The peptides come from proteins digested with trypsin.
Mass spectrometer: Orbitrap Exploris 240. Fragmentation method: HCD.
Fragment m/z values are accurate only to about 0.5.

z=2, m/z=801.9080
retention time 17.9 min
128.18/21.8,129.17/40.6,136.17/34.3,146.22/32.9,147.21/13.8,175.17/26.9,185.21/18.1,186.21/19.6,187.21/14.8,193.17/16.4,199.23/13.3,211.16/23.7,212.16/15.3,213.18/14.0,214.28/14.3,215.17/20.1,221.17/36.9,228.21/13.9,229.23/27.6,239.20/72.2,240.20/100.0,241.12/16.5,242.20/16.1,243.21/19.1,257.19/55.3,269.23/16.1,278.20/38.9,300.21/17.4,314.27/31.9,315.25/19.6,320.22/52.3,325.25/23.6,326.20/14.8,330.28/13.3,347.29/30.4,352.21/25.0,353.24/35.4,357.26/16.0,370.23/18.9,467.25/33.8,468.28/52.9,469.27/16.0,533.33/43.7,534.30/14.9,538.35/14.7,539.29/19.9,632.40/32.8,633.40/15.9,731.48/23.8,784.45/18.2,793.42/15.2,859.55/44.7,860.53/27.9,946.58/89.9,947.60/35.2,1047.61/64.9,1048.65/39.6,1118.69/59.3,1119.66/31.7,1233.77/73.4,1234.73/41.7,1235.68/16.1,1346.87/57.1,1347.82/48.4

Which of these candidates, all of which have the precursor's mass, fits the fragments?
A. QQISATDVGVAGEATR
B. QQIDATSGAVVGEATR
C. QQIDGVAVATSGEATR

B, which is QQIDATSGAVVGEATR.

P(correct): 0.99
Marked peaks: 175.17 -> y1, 347.29 -> y3, 533.33 -> y5, 632.40 -> y6, 731.48 -> y7, 859.55 -> y9, 946.58 -> y10, 1047.61 -> y11, 1118.69 -> y12, 1233.77 -> y13, 1346.87 -> y14, 257.19 -> b2, 370.23 -> b3, 330.28 -> y3-17, 239.20 -> b2-18, 240.20 -> b2-17, 352.21 -> b3-18, 353.24 -> b3-17, 467.25 -> b4-18, 468.28 -> b4-17, 538.35 -> b5-18, 539.29 -> b5-17, 784.45 -> b8-17, 229.23 -> a2, 469.27 -> b4-17+i, 534.30 -> y5+i, 633.40 -> y6+i, 860.53 -> y9+i, 947.60 -> y10+i, 1048.65 -> y11+i, 1119.66 -> y12+i, 1234.73 -> y13+i, 1347.82 -> y14+i